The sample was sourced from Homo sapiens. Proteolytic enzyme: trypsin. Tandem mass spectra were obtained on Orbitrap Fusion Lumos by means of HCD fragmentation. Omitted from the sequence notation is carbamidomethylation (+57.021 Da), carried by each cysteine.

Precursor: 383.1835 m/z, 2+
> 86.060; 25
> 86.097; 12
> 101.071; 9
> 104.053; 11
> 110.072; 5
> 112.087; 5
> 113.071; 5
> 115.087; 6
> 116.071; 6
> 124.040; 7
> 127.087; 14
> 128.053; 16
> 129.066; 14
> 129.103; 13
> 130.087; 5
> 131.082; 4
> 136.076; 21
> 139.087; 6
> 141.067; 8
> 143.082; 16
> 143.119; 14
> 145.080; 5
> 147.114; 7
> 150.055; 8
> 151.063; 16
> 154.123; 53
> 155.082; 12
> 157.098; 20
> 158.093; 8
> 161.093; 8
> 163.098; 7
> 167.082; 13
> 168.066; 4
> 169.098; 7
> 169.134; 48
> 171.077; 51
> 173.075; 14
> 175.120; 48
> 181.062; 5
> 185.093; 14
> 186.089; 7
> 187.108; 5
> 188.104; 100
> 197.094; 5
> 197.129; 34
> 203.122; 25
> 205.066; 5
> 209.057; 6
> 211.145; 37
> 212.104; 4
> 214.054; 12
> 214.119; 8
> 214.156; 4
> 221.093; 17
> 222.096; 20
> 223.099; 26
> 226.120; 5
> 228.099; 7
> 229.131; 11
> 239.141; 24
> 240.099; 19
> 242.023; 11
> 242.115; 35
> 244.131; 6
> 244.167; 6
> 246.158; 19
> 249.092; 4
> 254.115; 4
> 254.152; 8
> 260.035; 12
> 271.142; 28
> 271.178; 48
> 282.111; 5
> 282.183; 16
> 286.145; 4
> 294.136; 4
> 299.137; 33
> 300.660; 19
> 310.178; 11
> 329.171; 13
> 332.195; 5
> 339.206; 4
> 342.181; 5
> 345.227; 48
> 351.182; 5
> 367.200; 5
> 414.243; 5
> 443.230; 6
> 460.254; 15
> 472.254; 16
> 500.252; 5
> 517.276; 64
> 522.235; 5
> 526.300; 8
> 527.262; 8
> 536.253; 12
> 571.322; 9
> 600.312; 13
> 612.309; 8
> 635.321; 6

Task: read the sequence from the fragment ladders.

The 2+ precursor ion, m/z 383.1835, has neutral mass 764.352 Da.

With water plus a proton (19.018) as the starting point, the y ladder from the C-terminus reads:
y1 175.120: +156.102 = R
y2 246.158: +71.038 = A
y3 345.227: +99.069 = V
y4 460.254: +115.027 = possibly D
y5 517.276: +57.022 = G
MH+ minus the last y ion: 248.08 = maybe M(+15.99) + T; order not shown

Sequence with mass gaps: {248.08}G{115.027}VAR.

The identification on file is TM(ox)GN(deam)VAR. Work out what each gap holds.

248.08 Da is TM(ox), whose residues add up to 248.083.
115.027 Da is N(deam), whose residues add up to 115.027.
Total: 764.349 Da calculated, 764.352 Da from the precursor.

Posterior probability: 99%
Peaks accounted for: 104.053 (imm M), 112.087 (imm R-NH3), 158.093 (y1-NH3), 175.120 (y1), 185.093 (b2-CH4SO), 229.131 (y2-NH3), 242.115 (b3-CH4SO), 246.158 (y2), 249.092 (b2), 345.227 (y3), 351.182 (precursor-CH4SO++), 443.230 (y4-NH3), 460.254 (y4), 500.252 (y5-NH3), 517.276 (y5), 600.312 (y6-CH4SO)